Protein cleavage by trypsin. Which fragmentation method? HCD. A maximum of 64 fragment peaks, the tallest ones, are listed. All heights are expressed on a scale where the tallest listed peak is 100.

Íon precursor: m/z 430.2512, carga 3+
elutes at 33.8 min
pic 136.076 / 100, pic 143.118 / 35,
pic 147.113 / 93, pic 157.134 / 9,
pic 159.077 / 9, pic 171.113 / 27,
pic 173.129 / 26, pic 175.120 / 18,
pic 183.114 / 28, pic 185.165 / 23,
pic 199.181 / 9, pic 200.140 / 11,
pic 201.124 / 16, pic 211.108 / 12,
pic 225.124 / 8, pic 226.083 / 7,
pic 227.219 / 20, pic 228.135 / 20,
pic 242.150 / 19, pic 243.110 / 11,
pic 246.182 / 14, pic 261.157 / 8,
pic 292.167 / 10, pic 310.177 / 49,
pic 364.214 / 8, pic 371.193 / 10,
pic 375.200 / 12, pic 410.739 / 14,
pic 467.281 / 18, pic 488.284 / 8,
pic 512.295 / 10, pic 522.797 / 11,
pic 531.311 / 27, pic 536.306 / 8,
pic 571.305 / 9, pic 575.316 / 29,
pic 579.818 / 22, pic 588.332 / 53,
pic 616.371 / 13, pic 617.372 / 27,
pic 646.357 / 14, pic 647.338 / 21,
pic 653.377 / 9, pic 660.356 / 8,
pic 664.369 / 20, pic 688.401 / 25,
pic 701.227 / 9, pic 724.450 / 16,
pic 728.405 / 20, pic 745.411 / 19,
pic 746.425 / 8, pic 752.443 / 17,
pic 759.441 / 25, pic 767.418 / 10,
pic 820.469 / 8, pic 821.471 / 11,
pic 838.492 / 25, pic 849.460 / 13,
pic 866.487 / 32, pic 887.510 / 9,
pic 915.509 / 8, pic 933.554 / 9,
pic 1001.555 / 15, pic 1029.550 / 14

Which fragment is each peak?
- 147.113: y1
- 310.177: y2
- 664.369: y6
- 820.469: y7
- 410.739: y7++
- 933.554: y8
- 467.281: y8++
- 531.311: y9++
- 588.332: y10++
- 228.135: b2
- 292.167: y2-H2O
- 646.357: y6-H2O
- 647.338: y6-NH3
- 522.797: y9-NH3++
- 579.818: y10-NH3++
- 211.108: b2-NH3
- 200.140: a2
- 159.077: int(GT)
- 173.129: int(TV-CO)
- 183.114: int(TV-H2O)
- 201.124: int(TV)
- 242.150: int(QL)
- 243.110: int(NQ)
- 512.295: int(NQLR)
- 136.076: imm. Y

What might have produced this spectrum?
LNQLRPGTVYK, probability 99%

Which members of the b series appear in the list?
b2.